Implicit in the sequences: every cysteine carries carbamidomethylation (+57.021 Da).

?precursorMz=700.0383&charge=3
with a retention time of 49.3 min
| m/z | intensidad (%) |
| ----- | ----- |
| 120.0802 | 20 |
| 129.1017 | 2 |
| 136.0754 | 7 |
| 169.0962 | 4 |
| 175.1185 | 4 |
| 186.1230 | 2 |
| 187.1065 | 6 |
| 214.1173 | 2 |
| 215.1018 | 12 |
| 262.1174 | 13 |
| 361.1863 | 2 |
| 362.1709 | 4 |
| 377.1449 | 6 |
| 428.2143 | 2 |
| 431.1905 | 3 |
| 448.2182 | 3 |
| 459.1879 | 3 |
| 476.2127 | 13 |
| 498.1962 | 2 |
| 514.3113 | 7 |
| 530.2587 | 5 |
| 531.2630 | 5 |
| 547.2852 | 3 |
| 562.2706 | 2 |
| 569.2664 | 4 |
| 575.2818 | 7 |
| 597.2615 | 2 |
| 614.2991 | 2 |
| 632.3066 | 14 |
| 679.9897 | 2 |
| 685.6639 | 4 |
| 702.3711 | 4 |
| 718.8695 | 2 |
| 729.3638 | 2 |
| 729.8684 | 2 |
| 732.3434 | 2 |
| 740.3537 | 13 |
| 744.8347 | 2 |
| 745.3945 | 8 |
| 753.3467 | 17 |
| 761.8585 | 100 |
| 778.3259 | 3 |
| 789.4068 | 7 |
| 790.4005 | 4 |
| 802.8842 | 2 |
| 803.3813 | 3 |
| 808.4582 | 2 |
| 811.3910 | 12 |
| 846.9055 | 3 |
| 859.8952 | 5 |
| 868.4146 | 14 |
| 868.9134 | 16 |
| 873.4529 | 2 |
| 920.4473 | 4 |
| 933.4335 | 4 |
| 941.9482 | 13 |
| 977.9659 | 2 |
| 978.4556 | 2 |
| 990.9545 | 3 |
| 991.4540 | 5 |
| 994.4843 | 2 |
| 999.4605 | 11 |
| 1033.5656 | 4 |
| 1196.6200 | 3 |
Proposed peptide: VKPQPPLSDAYLSGMPAK[Carbamyl]R
ID confidence: 0.40
Precursor neutral mass: 2097.093 Da
Assigned peaks: 136.08 is imm Y; 175.12 is y1; 514.31 is y4; 702.37 is y6; 718.87 is b14-NH3^2; 789.41 is y7; 1033.57 is b10; 1196.62 is b11

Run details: The material is from Homo sapiens. Sample details: material: colon biopsy tissue; clinical group: severe ulcerative colitis; treatment: none (no infliximab history). The proteins had been digested by trypsin. MS2 spectra: HCD, acquired on Orbitrap Exploris 480.